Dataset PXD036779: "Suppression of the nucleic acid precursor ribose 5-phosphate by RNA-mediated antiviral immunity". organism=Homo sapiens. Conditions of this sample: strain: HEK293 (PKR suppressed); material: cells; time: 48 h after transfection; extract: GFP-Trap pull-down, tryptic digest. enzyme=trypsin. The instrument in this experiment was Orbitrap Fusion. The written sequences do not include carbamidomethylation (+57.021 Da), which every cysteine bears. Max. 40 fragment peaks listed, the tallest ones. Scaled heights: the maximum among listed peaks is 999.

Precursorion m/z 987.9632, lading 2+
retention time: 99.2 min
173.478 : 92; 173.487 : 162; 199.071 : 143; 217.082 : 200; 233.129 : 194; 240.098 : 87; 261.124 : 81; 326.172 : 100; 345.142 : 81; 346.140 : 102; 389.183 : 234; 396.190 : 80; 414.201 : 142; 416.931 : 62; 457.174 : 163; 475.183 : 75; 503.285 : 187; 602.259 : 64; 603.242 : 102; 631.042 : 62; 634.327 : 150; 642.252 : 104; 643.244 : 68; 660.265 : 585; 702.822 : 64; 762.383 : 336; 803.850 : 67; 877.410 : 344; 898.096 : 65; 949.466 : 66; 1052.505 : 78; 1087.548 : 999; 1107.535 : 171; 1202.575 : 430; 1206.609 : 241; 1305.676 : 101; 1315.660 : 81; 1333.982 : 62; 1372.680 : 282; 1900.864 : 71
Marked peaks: internal-SE-H2O at 199.07, internal-SE at 217.08, internal-LDP at 326.17, internal-SEQ at 345.14, b3 at 346.14, internal-QGLD at 414.20, b4-H2O at 457.17, b4 at 475.18, y4 at 503.29, b5 at 603.24, y5 at 634.33, b6-H2O at 642.25, b6-NH3 at 643.24, b6 at 660.27, y7 at 762.38, y8 at 877.41, y10 at 1087.55, y11 at 1202.58, y12 at 1315.66, y13 at 1372.68
ID: (-17.03)-QFSEQGLDPIDGAMNIEK, 99%
Elemental formula: C85H131N21O31S
Monoisotopic mass: 1973.9041 Da
Mass error: +3.9 ppm
Matched intensity: 69%
Cleavages seen: 10 of 17
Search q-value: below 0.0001
Protein: Double-stranded RNA-binding protein Staufen homolog 2 (STAU2, Q9NUL3)
Protein's organism: Homo sapiens